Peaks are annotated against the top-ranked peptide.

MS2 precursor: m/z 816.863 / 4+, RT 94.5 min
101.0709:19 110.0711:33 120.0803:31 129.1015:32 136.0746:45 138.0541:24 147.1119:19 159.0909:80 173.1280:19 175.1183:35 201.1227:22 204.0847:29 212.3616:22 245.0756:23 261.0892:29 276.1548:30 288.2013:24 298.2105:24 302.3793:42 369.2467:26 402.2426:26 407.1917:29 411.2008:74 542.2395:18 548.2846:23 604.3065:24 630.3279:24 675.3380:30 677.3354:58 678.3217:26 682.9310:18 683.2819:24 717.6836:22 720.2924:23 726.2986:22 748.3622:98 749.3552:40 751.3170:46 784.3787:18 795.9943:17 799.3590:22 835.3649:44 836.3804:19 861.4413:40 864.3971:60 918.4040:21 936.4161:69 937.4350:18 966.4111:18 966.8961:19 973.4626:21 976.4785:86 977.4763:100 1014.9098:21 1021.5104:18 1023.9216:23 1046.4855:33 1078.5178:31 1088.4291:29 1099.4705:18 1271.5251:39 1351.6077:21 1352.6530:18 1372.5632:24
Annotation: H immonium at 110.0711; y1 at 175.1183; y2 at 288.2013; y4 at 548.2846; y5 at 677.3354; b19 3+ at 682.9310; b13-NH3 2+ at 683.2819; y6 at 748.3622; b14 2+ at 749.3552; y7 at 861.4413; b16 2+ at 864.3971; b18 2+ at 966.4111; y8 at 976.4785; y8 isotope at 977.4763; b19-H2O 2+ at 1014.9098; b19 2+ at 1023.9216; b20 2+ at 1088.4291
Plausible peptides:
#1 EAGHGSDKEDISRDTEGM[+15.9949]DEIDLAEMELR, 90%
Modifications: oxidation on M18
Theoretical neutral mass: 3263.4194 Da
Bond coverage: 12 of 28
Order not fixed by the main ion series: E1-D14, T15-E16, G17-M18, M26-E27

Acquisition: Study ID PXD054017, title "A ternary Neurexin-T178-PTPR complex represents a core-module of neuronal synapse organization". Species listed for the study: Mus musculus and Rattus norvegicus. Sample conditions: material: brain membrane fraction; treatment: none (input membranes); method: Q Exactive HF-X, HCD top25. Proteins were subjected to digestion with trypsin. Peptides were fragmented with HCD.